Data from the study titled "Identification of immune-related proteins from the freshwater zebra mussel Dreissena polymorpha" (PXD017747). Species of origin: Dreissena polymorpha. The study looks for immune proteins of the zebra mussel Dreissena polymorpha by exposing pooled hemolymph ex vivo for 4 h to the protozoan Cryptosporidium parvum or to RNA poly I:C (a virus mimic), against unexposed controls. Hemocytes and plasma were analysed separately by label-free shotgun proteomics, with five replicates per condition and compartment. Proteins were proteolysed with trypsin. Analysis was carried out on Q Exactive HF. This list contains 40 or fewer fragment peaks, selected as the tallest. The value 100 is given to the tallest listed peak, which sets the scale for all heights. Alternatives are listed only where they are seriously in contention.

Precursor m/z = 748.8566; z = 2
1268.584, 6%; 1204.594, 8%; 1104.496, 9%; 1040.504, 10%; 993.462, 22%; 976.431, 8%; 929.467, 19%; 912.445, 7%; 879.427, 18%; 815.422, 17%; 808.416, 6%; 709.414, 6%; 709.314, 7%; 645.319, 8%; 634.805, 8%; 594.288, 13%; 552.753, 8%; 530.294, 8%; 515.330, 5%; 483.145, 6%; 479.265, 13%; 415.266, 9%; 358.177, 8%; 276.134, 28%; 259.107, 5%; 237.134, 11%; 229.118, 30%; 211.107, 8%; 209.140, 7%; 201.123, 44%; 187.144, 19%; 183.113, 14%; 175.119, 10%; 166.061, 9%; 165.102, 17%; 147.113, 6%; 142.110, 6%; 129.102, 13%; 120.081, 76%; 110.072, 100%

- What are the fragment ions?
  imm. F: 120.081
y1-H2O+: 129.102
y1+: 147.113
a2+: 201.123
b2-H2O+: 211.107
b2+: 229.118
FQ internal: 276.134
b3-H2O+: 358.177
y4-CH4SO+: 415.266
y4+: 479.265
y5-CH4SO+: 530.294
y10-NH3++: 552.753
y5+: 594.288
y11++: 634.805
y6-CH4SO+: 645.319
y6+: 709.314
y8-CH4SO+: 815.422
y8+: 879.427
y9-CH4SO+: 929.467
y9-NH3+: 976.431
y9+: 993.462
y10-NH3+: 1104.496
y11-CH4SO+: 1204.594
y11+: 1268.584

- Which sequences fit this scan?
  EVFQNGLDDGM[Oxidation]KK [99%]

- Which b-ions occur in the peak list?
  b2.

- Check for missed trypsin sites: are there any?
  Cleavage was missed after K12, for a total of 1.